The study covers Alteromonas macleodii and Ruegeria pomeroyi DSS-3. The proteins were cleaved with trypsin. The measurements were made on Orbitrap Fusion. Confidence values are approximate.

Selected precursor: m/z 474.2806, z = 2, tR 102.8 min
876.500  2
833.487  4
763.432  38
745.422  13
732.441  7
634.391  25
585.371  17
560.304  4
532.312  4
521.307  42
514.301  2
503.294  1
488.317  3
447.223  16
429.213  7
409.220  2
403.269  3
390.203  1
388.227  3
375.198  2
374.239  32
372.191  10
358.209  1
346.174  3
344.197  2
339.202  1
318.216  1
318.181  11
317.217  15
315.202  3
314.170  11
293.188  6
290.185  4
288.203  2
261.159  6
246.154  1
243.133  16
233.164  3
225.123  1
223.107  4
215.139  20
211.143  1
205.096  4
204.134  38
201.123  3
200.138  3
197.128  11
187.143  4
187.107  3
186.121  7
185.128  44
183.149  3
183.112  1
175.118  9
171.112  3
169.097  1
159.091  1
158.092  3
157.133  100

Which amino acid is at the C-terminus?
K (lysine).

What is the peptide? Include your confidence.
ALEIFGIGK
How sure: 0.99

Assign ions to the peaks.
157.133,a2
171.112,internal-GI
185.128,b2
186.121,y2-H2O
187.107,y2-NH3
204.134,y2
205.096,internal-FG
215.139,internal-LE-CO
225.123,internal-LE-H2O
243.133,internal-LE
261.159,y5²⁺
314.170,b3
317.217,y3
318.181,internal-IFG
372.191,internal-EIF-H2O
374.239,y4
390.203,internal-EIF
447.223,internal-EIFG
521.307,y5
634.391,y6
745.422,y7-H2O
763.432,y7

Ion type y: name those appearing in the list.
y2, y3, y4, y5, y6 and y7.

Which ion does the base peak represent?
The annotation at m/z 157.133 is a2, which stands for the first 2 residues (AL), charge 1+, minus CO.

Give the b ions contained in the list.
b2 and b3.